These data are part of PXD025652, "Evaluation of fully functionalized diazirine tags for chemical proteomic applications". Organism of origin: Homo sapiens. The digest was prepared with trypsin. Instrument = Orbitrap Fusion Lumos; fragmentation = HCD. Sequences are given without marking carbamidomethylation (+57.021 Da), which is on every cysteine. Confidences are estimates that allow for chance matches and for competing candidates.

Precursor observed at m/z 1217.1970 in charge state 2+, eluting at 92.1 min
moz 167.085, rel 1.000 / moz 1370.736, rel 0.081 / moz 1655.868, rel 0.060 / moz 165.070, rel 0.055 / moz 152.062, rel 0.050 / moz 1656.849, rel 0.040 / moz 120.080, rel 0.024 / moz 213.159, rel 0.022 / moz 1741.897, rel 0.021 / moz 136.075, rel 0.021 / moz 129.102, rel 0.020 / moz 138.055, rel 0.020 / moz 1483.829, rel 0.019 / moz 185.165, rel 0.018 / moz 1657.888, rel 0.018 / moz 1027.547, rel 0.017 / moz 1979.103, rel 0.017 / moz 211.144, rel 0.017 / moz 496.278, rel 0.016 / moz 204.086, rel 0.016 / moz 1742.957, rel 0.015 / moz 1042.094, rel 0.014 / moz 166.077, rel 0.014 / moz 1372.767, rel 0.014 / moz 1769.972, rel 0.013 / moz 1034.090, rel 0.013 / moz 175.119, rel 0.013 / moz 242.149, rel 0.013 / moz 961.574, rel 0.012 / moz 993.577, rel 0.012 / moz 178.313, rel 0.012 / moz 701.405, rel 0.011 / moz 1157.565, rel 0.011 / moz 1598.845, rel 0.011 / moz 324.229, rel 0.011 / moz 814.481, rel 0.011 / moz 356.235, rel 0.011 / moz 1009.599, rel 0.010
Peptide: VILEPLIGDLPFVGAVSMFFIR
Match confidence: 90%
Mods: none; Chemical formula: C118H185N25O28S; Measured neutral mass: 2432.379 Da; Order taken from the database: V1-I2, L3-E4, P5-I7, P11-V13, G14-I21
Assigned peaks:
moz 167.085, rel 1.000, label unknown / moz 1370.736, rel 0.081, label y(12) / moz 1655.868, rel 0.060, label y(15) / moz 165.070, rel 0.055, label unknown / moz 152.062, rel 0.050, label unknown / moz 1656.849, rel 0.040, label unknown / moz 120.080, rel 0.024, label immonium F / moz 213.159, rel 0.022, label b(2) / moz 1741.897, rel 0.021, label unknown / moz 136.075, rel 0.021, label unknown / moz 129.102, rel 0.020, label unknown / moz 138.055, rel 0.020, label unknown / moz 1483.829, rel 0.019, label y(13) / moz 185.165, rel 0.018, label a(2) / moz 1657.888, rel 0.018, label unknown / moz 1027.547, rel 0.017, label y(9) / moz 1979.103, rel 0.017, label y(18) / moz 211.144, rel 0.017, label unknown / moz 496.278, rel 0.016, label unknown / moz 204.086, rel 0.016, label unknown / moz 1742.957, rel 0.015, label unknown / moz 1042.094, rel 0.014, label unknown / moz 166.077, rel 0.014, label unknown / moz 1372.767, rel 0.014, label unknown / moz 1769.972, rel 0.013, label unknown / moz 1034.090, rel 0.013, label unknown / moz 175.119, rel 0.013, label y(1) / moz 242.149, rel 0.013, label unknown / moz 961.574, rel 0.012, label unknown / moz 993.577, rel 0.012, label unknown / moz 178.313, rel 0.012, label unknown / moz 701.405, rel 0.011, label unknown / moz 1157.565, rel 0.011, label unknown / moz 1598.845, rel 0.011, label y(14) / moz 324.229, rel 0.011, label unknown / moz 814.481, rel 0.011, label unknown / moz 356.235, rel 0.011, label unknown / moz 1009.599, rel 0.010, label unknown